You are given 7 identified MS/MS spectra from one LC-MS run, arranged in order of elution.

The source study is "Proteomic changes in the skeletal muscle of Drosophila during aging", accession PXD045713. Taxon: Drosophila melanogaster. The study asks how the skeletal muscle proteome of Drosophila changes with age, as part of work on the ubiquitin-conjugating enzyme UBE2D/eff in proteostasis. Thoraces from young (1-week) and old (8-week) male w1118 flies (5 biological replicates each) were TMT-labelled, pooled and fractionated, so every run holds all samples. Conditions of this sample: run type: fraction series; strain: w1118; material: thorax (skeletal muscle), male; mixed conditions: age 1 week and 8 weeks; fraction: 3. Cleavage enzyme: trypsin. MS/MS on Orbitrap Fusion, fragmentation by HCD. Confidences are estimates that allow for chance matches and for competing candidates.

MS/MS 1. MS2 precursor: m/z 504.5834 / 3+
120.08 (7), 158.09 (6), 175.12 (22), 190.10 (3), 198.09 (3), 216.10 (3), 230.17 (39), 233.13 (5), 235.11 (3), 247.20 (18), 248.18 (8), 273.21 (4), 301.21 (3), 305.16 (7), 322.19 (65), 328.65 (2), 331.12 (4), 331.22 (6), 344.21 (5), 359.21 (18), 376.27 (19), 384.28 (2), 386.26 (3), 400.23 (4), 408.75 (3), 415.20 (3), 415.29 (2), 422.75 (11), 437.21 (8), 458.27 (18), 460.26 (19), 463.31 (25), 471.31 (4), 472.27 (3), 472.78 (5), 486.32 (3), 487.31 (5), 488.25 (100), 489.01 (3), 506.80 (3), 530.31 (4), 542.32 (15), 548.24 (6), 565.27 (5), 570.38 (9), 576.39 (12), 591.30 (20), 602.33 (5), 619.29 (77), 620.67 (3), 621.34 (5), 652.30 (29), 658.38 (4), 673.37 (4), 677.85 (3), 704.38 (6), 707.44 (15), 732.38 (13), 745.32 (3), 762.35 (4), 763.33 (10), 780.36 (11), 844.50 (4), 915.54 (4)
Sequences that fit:
1. [TMT6plex]-EEMLQSQDFR, firm
Modified residues: a TMT 6/10/11-plex tag on the N-terminus
Explained intensity: 65%
Bonds covered: 9 of 9
Protein's organism: Drosophila melanogaster
Neutral mass: 1510.728 Da
Labelled peaks: 120.08 is immonium F; 158.09 is y1-NH3; 175.12 is y1; 198.09 is internal-QS-H2O; 216.10 is internal-QS; 230.17 is intact tag; 305.16 is y2-NH3; 322.19 is y2; 331.12 is internal-SQD; 331.22 is a1; 359.21 is b1; 437.21 is y3; 460.26 is a2; 488.25 is b2; 548.24 is y4-NH3; 565.27 is y4; 591.30 is a3; 619.29 is b3; 652.30 is y5; 704.38 is a4; 732.38 is b4; 762.35 is y6-H2O; 763.33 is y6-NH3; 780.36 is y6

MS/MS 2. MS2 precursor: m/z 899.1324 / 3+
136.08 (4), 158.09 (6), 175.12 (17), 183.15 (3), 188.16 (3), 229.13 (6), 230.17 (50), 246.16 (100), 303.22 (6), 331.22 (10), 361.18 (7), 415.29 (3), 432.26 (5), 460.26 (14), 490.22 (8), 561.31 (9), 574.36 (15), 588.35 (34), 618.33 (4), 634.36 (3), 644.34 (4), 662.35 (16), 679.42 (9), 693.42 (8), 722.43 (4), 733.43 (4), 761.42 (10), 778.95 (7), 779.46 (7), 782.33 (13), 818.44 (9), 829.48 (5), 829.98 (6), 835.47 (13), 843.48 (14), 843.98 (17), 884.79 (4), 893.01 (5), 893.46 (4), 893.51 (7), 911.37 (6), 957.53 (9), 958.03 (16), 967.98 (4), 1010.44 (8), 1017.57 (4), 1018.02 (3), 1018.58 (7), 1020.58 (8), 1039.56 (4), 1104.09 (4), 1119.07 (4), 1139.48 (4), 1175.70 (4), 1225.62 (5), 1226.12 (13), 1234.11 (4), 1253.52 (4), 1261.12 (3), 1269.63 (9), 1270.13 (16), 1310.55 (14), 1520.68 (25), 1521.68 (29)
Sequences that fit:
1. [TMT6plex]-TETTVGK[TMT6plex]PIGNEVEYEEDAR, firm
Modified residues: a TMT 6/10/11-plex tag on the N-terminus and a TMT 6/10/11-plex tag on K7
Explained intensity: 80%
Bonds covered: 17 of 19
Neutral mass: 2694.375 Da
Labelled peaks: 136.08 is immonium Y; 158.09 is y1-NH3; 175.12 is y1; 229.13 is y2-NH3; 230.17 is intact tag; 246.16 is y2; 303.22 is a1; 331.22 is b1; 361.18 is y3; 415.29 is internal-GK[TMT6plex]; 432.26 is a2; 460.26 is b2; 490.22 is y4; 561.31 is b3; 588.35 is b7 2+; 634.36 is a4; 644.34 is b4-H2O; 662.35 is b4; 693.42 is b9 2+; 733.43 is a5; 761.42 is b5; 778.95 is b11 2+; 779.46 is b11 2+ isotope; 782.33 is y6; 818.44 is b6; 843.48 is b12 2+; 843.98 is b12 2+ isotope; 893.01 is b13 2+; 893.46 is p-NH3 3+; 893.51 is b13 2+ isotope; 911.37 is y7; 957.53 is b14 2+; 958.03 is b14 2+ isotope; 967.98 is y15 2+; 1010.44 is y8; 1139.48 is y9; 1175.70 is b7; 1225.62 is b18 2+; 1226.12 is b18 2+ isotope; 1253.52 is y10; 1310.55 is y11; 1520.68 is y13; 1521.68 is y13 isotope

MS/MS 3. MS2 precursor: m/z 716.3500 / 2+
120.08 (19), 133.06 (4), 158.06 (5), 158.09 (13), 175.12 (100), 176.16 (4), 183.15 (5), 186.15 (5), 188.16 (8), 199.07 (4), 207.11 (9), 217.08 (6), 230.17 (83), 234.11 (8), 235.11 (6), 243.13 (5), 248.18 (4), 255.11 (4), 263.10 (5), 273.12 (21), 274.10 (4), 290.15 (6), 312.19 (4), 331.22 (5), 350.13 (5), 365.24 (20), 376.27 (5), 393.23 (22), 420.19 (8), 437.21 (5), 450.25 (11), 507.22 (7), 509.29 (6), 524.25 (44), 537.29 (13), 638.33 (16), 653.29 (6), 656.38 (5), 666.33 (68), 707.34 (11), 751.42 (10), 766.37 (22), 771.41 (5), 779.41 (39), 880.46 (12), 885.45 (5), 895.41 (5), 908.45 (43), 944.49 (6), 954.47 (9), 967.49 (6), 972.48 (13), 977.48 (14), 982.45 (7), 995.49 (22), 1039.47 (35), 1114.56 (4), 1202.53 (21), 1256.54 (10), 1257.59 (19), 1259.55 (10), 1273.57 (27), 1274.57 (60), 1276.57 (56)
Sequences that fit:
1. [TMT6plex]-YGSELESFDR, firm
Modified residues: a TMT 6/10/11-plex tag on the N-terminus
Explained intensity: 72%
Bonds covered: 9 of 9
Neutral mass: 1430.685 Da
Labelled peaks: 120.08 is immonium F; 158.09 is y1-NH3; 175.12 is y1; 199.07 is internal-SE-H2O; 207.11 is internal-SF-CO; 217.08 is internal-SE; 230.17 is intact tag; 235.11 is internal-SF; 243.13 is internal-EL; 263.10 is internal-FD; 273.12 is y2-NH3; 274.10 is internal-GSE; 290.15 is y2; 350.13 is internal-SFD; 365.24 is a1; 393.23 is b1; 420.19 is y3-NH3; 437.21 is y3; 450.25 is b2; 507.22 is y4-NH3; 509.29 is a3; 524.25 is y4; 537.29 is b3; 638.33 is a4; 653.29 is y5; 666.33 is b4; 707.34 is p-H2O 2+; 751.42 is a5; 766.37 is y6; 779.41 is b5; 880.46 is a6; 895.41 is y7; 908.45 is b6; 967.49 is a7; 977.48 is b7-H2O; 982.45 is y8; 995.49 is b7; 1039.47 is y9; 1257.59 is b9

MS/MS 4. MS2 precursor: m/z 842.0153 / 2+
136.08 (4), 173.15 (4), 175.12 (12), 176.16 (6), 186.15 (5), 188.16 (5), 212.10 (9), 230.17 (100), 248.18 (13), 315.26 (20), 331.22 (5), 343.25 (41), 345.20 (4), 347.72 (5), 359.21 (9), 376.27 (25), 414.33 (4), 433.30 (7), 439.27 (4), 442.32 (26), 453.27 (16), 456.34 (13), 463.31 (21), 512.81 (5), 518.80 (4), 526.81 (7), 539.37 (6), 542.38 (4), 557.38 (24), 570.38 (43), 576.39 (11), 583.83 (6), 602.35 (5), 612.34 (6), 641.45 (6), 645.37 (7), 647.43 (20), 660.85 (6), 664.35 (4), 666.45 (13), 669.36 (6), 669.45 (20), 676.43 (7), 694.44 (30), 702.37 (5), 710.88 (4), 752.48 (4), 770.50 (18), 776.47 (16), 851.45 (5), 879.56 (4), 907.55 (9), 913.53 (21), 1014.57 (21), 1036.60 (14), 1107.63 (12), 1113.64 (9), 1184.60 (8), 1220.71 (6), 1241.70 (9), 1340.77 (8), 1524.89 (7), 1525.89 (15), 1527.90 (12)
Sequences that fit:
1. [TMT6plex]-LVQVTHEALSK[TMT6plex], firm
Modified residues: a TMT 6/10/11-plex tag on the N-terminus and a TMT 6/10/11-plex tag on K11
Explained intensity: 63%
Bonds covered: 10 of 10
Protein's organism: Drosophila melanogaster
Neutral mass: 1682.016 Da
Labelled peaks: 230.17 is intact tag; 315.26 is a1; 343.25 is b1; 376.27 is y1; 414.33 is a2; 442.32 is b2; 463.31 is y2; 518.80 is b7 2+; 542.38 is a3; 570.38 is b3; 576.39 is y3; 602.35 is b9-NH3 2+; 641.45 is a4; 645.37 is b10-H2O 2+; 647.43 is y4; 669.45 is b4; 752.48 is b5-H2O; 770.50 is b5; 776.47 is y5; 879.56 is a6; 907.55 is b6; 913.53 is y6; 1014.57 is y7; 1036.60 is b7; 1107.63 is b8; 1113.64 is y8; 1220.71 is b9; 1241.70 is y9; 1340.77 is y10

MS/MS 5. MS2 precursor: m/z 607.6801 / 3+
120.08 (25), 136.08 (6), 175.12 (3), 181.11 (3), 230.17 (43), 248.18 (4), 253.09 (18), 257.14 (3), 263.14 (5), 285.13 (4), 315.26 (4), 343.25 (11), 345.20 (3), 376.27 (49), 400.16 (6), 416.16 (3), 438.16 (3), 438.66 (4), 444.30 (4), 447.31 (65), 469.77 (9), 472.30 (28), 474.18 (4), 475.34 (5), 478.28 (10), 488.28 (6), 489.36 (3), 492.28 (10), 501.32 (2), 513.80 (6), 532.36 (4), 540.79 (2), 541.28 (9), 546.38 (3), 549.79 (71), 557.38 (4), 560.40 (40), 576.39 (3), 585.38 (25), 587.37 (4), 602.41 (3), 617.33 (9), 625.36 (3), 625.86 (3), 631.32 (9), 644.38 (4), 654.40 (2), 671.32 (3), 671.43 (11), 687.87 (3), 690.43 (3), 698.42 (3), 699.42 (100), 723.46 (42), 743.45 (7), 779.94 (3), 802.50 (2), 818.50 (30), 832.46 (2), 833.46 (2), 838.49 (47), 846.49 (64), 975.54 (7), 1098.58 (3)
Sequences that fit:
1. [TMT6plex]-LELNFHDYLAK[TMT6plex], firm
Modified residues: a TMT 6/10/11-plex tag on the N-terminus and a TMT 6/10/11-plex tag on K11
Explained intensity: 86%
Bonds covered: 10 of 10
Protein's organism: Drosophila melanogaster
Neutral mass: 1820.018 Da
Labelled peaks: 120.08 is immonium F; 136.08 is immonium Y; 230.17 is intact tag; 253.09 is internal-HD; 257.14 is internal-FH-CO; 285.13 is internal-FH; 315.26 is a1; 343.25 is b1; 376.27 is y1; 400.16 is internal-FHD; 416.16 is internal-HDY; 444.30 is a2; 447.31 is y2; 472.30 is b2; 488.28 is y6 2+; 492.28 is b6 2+; 540.79 is b7-H2O 2+; 541.28 is b7-NH3 2+; 549.79 is b7 2+; 557.38 is a3; 560.40 is y3; 585.38 is b3; 631.32 is b8 2+; 671.43 is a4; 687.87 is b9 2+; 699.42 is b4; 723.46 is y4; 818.50 is a5; 838.49 is y5; 846.49 is b5; 975.54 is y6; 1098.58 is b7

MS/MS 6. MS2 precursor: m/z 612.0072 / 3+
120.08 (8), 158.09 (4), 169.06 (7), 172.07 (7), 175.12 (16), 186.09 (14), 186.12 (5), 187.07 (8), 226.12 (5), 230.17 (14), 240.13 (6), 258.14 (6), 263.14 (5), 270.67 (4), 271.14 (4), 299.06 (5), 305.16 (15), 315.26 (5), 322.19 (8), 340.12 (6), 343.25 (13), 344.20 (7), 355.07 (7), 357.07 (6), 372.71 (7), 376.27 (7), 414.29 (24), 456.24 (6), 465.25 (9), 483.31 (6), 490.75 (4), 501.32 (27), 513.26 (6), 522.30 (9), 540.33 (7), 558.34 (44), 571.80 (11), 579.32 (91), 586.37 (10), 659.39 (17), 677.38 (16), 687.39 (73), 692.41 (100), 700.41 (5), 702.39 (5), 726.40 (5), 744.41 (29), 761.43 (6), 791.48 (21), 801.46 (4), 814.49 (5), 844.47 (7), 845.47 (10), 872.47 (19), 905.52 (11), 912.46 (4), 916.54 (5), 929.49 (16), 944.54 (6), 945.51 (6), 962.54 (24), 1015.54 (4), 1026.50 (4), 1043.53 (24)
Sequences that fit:
1. [TMT6plex]-LASGEGQGNVLGSIFR, firm
Modified residues: a TMT 6/10/11-plex tag on the N-terminus
Explained intensity: 81%
Bonds covered: 14 of 15
Protein's organism: Drosophila melanogaster
Neutral mass: 1833.000 Da
Labelled peaks: 120.08 is immonium F; 158.09 is y1-NH3; 169.06 is internal-GE-H2O; 172.07 is internal-GN; 175.12 is y1; 186.09 is internal-GQ; 187.07 is internal-GE; 230.17 is intact tag; 240.13 is internal-LGS-H2O; 258.14 is internal-LGS; 271.14 is internal-GNV; 305.16 is y2-NH3; 315.26 is a1; 322.19 is y2; 343.25 is b1; 414.29 is b2; 483.31 is b3-H2O; 501.32 is b3; 522.30 is y4; 540.33 is b4-H2O; 558.34 is b4; 579.32 is y5; 659.39 is a5; 687.39 is b5; 692.41 is y6; 726.40 is b6-H2O; 744.41 is b6; 791.48 is y7; 844.47 is a7; 872.47 is b7; 905.52 is y8; 912.46 is b8-NH3; 929.49 is b8; 944.54 is y9-H2O; 945.51 is y9-NH3; 962.54 is y9; 1015.54 is a9; 1026.50 is b9-NH3; 1043.53 is b9

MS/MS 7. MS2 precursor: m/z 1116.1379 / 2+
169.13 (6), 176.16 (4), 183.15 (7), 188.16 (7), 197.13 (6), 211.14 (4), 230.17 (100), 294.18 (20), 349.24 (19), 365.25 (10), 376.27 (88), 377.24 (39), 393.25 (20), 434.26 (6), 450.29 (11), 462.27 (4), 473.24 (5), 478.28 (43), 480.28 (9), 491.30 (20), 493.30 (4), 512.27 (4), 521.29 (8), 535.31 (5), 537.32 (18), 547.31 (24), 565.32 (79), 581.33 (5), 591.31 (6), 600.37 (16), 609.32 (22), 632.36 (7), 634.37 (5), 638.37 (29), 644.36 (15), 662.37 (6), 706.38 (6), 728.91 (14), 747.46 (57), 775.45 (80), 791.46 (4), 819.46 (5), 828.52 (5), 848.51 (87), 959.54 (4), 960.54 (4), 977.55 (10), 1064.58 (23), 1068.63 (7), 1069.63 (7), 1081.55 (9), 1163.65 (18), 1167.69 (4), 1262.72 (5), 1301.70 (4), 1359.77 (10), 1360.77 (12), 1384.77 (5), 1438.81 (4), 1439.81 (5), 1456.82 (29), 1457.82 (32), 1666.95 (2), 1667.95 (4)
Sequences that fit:
1. [TMT6plex]-FTSPLPPVVSEPIFDK[TMT6plex], firm
Modified residues: a TMT 6/10/11-plex tag on the N-terminus and a TMT 6/10/11-plex tag on K16
Explained intensity: 89%
Bonds covered: 14 of 15
Protein's organism: Drosophila melanogaster
Neutral mass: 2230.261 Da
Labelled peaks: 169.13 is internal-PV-CO; 183.15 is internal-PL-CO; 197.13 is internal-PV; 211.14 is internal-PL; 230.17 is intact tag; 294.18 is internal-PPV; 349.24 is a1; 376.27 is y1; 377.24 is b1; 393.25 is internal-PPVV; 450.29 is a2; 473.24 is internal-PIFD; 478.28 is b2; 480.28 is internal-PPVVS; 491.30 is y2; 512.27 is internal-PVVSE; 537.32 is a3; 547.31 is b3-H2O; 565.32 is b3; 609.32 is internal-PPVVSE; 634.37 is a4; 638.37 is y3; 644.36 is b4-H2O; 662.37 is b4; 728.91 is y11 2+; 747.46 is a5; 775.45 is b5; 848.51 is y5; 959.54 is y6-H2O; 960.54 is y6-H2O isotope; 977.55 is y6; 1064.58 is y7; 1068.63 is b8; 1069.63 is b8 isotope; 1163.65 is y8; 1167.69 is b9; 1262.72 is y9; 1359.77 is y10; 1360.77 is y10 isotope; 1438.81 is y11-H2O; 1439.81 is y11-H2O isotope; 1456.82 is y11; 1457.82 is y11 isotope; 1666.95 is y13; 1667.95 is y13 isotope